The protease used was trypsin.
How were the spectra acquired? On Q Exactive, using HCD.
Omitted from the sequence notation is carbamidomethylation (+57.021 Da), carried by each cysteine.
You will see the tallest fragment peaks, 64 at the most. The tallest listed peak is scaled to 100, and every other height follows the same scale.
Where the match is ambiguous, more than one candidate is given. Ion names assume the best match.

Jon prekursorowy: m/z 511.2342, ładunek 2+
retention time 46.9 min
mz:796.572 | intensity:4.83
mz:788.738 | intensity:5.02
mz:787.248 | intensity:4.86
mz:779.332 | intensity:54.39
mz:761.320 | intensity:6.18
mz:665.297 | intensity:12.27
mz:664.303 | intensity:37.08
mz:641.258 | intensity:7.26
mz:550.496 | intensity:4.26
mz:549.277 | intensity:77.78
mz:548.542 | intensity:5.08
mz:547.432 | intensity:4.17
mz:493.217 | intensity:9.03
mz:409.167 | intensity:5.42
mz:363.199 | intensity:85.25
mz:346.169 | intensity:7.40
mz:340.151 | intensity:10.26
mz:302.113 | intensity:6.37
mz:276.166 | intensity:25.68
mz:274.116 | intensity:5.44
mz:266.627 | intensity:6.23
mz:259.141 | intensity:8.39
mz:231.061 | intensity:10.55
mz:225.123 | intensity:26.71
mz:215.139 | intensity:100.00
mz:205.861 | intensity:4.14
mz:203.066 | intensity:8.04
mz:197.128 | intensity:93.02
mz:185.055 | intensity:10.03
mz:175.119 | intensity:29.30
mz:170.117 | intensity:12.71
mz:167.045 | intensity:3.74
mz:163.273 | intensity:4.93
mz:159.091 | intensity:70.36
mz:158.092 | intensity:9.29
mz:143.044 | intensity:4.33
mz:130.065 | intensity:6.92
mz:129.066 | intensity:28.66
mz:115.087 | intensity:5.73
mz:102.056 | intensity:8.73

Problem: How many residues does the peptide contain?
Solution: 8 residues.

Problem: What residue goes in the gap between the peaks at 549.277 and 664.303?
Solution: Gap of 115.026 observed, consistent with residue mass 115.027 for aspartate (D).

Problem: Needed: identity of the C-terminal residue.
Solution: R, arginine.

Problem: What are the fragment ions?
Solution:
y1 +R	175.119
y2 +T	276.166
y3 +S	363.199
y4 +W	549.277
y5 +D	664.303
y6 +D	779.332
y1-NH3	158.092
y2-NH3	259.141
y3-NH3	346.169
y4-NH3(2+)	266.627
y6-H2O	761.320
b2-H2O	225.123
b3-H2O	340.151
b5-H2O	641.258
a1	102.056
a2	215.139
DD-CO internal	203.066
DD internal	231.061
WS internal	274.116
DW internal	302.113
immonium W	159.091

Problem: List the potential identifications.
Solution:
#1 EIDDWSTR, near certain

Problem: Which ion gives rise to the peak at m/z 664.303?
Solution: Peak m/z 664.303 -> y5: the last 5 residues (DWSTR), charge 1+.

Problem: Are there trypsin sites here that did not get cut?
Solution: No.

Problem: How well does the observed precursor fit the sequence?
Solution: Calculated m/z 511.2329 implies an error of +2.6 ppm.

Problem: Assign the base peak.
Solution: Ion: a2. m/z: 215.139. Corresponds to the first 2 residues (EI), charge 1+, minus CO.